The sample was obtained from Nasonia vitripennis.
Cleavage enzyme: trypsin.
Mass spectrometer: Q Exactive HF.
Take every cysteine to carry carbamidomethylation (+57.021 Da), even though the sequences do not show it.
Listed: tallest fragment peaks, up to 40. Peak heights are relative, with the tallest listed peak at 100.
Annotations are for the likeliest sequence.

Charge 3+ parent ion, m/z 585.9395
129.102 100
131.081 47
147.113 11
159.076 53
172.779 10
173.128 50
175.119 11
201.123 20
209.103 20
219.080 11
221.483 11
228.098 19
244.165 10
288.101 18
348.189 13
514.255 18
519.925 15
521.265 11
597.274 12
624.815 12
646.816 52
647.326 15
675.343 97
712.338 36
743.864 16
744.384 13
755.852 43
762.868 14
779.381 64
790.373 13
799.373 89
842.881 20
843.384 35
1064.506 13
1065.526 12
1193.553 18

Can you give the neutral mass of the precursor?
Using (m/z − 1.00728) × 3, the mass is 1754.797 Da.

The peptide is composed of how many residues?
16 residues.

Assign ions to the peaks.
y1-H2O (129.10); y2++ (131.08); y1 (147.11); b2 (159.08); internal SM (219.08); b3-H2O (228.10); y3 (348.19); y11++ (646.82); y12++ (712.34); y13++ (755.85); y14-H2O++ (790.37); y14++ (799.37); y15++ (842.88); y15++ iso1 (843.38); y9 (1064.51); y10 (1193.55)

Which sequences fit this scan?
ASSSMVEESKEKDSNK (secure, 99%)

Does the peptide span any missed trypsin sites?
The enzyme failed to cut after K10 and K12, giving a count of 2.

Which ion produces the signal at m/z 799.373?
The peak at m/z 799.373 is the ion y14++, which here means the last 14 residues (SSMVEESKEKDSNK), charge 2+.

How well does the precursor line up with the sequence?
m/z calculated: 585.9404. Resulting error: -1.5 ppm.

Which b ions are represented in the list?
b2.